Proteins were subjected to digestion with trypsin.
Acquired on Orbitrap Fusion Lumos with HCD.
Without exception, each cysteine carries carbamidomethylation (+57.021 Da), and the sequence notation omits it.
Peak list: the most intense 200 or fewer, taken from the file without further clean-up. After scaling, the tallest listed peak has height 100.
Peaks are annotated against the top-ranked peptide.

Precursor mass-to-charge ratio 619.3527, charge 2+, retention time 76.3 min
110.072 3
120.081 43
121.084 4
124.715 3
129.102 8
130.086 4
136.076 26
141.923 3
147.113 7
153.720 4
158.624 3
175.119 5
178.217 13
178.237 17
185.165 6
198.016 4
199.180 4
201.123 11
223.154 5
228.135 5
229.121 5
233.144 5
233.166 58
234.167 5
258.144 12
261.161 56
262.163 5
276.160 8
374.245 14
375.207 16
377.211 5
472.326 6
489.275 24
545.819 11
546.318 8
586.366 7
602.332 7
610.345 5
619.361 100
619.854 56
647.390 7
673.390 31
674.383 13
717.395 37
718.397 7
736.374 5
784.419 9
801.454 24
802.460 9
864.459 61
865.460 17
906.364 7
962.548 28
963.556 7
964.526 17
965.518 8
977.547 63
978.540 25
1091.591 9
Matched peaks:
  147.113 y1
  276.160 y2
  717.395 y6
  864.459 y7
  977.547 y8
  489.275 y8^2+
  545.819 y9^2+
  261.161 b2
  374.245 b3
  962.548 b8
  1091.591 b9
  129.102 y1-H2O
  130.086 y1-NH3
  258.144 y2-H2O
  233.166 a2
  610.345 precursor-H2O^2+
  120.081 Imm-F
  121.084 Imm-F isotope
  234.167 a2 isotope
  262.163 b2 isotope
  546.318 y9^2+ isotope
  718.397 y6 isotope
  865.460 y7 isotope
  963.556 b8 isotope
Best hit: FLLFGLRDEK (high, 99%)
Modified residues: none
Molecular formula: C59H92N14O15
Mass error: +3.4 ppm
Intensity explained: 51%
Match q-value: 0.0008